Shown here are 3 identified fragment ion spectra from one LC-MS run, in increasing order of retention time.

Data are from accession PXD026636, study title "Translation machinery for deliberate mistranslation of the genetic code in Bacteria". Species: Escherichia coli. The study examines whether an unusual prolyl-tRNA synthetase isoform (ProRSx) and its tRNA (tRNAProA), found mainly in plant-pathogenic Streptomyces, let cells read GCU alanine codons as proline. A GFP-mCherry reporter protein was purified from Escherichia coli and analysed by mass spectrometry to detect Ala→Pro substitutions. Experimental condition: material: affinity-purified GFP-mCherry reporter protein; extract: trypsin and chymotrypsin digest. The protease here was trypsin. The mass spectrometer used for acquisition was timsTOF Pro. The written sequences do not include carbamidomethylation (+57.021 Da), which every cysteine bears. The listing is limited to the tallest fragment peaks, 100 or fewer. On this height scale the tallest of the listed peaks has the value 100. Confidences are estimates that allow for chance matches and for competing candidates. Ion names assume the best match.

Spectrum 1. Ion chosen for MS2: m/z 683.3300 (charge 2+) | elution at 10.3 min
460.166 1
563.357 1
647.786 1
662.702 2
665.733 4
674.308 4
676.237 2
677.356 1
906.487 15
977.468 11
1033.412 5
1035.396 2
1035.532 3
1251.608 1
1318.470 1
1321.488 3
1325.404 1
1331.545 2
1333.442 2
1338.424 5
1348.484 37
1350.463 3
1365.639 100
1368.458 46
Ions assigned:
563.357,y4
906.487,y7 +PMD
1035.532,y8 +E
1251.608,y10 +SE
460.166,b5
1365.639,precursor
Proposed sequence: GGSEEPMDLFKR
Chance of being right: 0.90
Formula: C58H92N16O20S
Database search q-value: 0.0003
Protein: Oligopeptidase A (prlC, P27298)
Organism: Escherichia coli
Order not shown by the fragments: S3-E4, P6-D8, L9-R12

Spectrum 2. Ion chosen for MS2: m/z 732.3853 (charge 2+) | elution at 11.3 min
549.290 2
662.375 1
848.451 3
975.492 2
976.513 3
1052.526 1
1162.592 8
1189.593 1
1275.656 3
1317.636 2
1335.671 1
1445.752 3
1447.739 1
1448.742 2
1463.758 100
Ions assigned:
549.290,y4
662.375,y5 +I
848.451,y6 +W
976.513,y7 +Q
1162.592,y8 +W
1052.526,b8
1189.593,b9 +H
1463.758,precursor
Proposed sequence: TSIWQWIHHQK
Chance of being right: 0.99
Formula: C69H98N20O16
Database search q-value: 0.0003
Protein: Malate synthase A (aceB, P08997)
Organism: Escherichia coli
Order not shown by the fragments: T1-I3, Q10-K11

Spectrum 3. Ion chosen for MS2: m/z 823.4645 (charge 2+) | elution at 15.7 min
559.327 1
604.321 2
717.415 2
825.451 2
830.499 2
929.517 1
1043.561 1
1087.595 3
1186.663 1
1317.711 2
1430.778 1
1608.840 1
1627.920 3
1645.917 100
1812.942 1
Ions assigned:
604.321,y5
717.415,y6 +L
830.499,y7 +I
1087.595,y9 +EQ
1186.663,y10 +V
1317.711,y11 +M
1430.778,y12 +L
559.327,b5
929.517,b8 +EQI
1645.917,precursor
Proposed sequence: SKLMVEQILTDLQK
Chance of being right: 0.90
Formula: C72H128N18O23S
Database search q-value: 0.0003
Protein: UDP-glucose 4-epimerase (galE, P09147)
Organism: Escherichia coli
Order not shown by the fragments: S1-K2, E6-Q7, T10-K14